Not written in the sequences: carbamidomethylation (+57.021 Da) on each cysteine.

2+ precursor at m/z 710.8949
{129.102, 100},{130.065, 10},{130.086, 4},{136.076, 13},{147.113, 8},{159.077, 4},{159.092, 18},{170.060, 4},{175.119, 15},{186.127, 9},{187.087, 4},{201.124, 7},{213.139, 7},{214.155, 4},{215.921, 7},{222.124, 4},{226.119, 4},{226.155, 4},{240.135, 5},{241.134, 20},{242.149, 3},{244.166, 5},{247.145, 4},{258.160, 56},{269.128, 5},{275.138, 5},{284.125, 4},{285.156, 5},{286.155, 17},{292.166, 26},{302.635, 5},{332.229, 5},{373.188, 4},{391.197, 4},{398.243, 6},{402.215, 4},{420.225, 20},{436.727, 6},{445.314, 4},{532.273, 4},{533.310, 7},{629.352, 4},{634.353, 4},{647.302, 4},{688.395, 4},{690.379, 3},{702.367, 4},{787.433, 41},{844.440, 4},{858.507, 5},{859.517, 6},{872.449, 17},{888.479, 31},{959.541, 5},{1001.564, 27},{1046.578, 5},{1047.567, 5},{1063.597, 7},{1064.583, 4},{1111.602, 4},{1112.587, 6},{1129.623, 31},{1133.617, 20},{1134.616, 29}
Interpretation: YKQITPSVLSER 99%
Modifications: none
Elemental formula: C63H105N17O20
Backbone bonds with an ion: 7 of 11
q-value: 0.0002
Neutral mass: 1419.775 Da
Residues the ladder does not order: Y1-K2, S7-L9, S10-E11
Annotation:
{129.102, 100} = n/a,{130.065, 10} = n/a,{130.086, 4} = n/a,{136.076, 13} = imm(Y),{147.113, 8} = n/a,{159.077, 4} = n/a,{159.092, 18} = n/a,{170.060, 4} = n/a,{175.119, 15} = y(1),{186.127, 9} = n/a,{187.087, 4} = n/a,{201.124, 7} = n/a,{213.139, 7} = n/a,{214.155, 4} = n/a,{215.921, 7} = n/a,{222.124, 4} = n/a,{226.119, 4} = n/a,{226.155, 4} = n/a,{240.135, 5} = n/a,{241.134, 20} = n/a,{242.149, 3} = n/a,{244.166, 5} = n/a,{247.145, 4} = n/a,{258.160, 56} = n/a,{269.128, 5} = n/a,{275.138, 5} = b(2)-NH3,{284.125, 4} = n/a,{285.156, 5} = n/a,{286.155, 17} = y(2)-H2O,{292.166, 26} = b(2),{302.635, 5} = n/a,{332.229, 5} = n/a,{373.188, 4} = n/a,{391.197, 4} = y(3),{398.243, 6} = n/a,{402.215, 4} = b(3)-H2O,{420.225, 20} = b(3),{436.727, 6} = n/a,{445.314, 4} = n/a,{532.273, 4} = n/a,{533.310, 7} = b(4),{629.352, 4} = n/a,{634.353, 4} = b(5),{647.302, 4} = n/a,{688.395, 4} = n/a,{690.379, 3} = y(6),{702.367, 4} = n/a,{787.433, 41} = y(7),{844.440, 4} = n/a,{858.507, 5} = n/a,{859.517, 6} = n/a,{872.449, 17} = n/a,{888.479, 31} = y(8),{959.541, 5} = n/a,{1001.564, 27} = y(9),{1046.578, 5} = n/a,{1047.567, 5} = n/a,{1063.597, 7} = n/a,{1064.583, 4} = n/a,{1111.602, 4} = y(10)-H2O,{1112.587, 6} = y(10)-NH3,{1129.623, 31} = y(10),{1133.617, 20} = n/a,{1134.616, 29} = n/a

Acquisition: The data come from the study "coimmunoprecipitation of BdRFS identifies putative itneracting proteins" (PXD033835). Sample species: Brachypodium distachyon. Experimental condition: material: leaf; health: healthy; extract: co-immunoprecipitation eluate, in-gel trypsin digest. Digestion of the proteins employed trypsin. The measurements used Q Exactive HF as the mass spectrometer and HCD for fragmentation.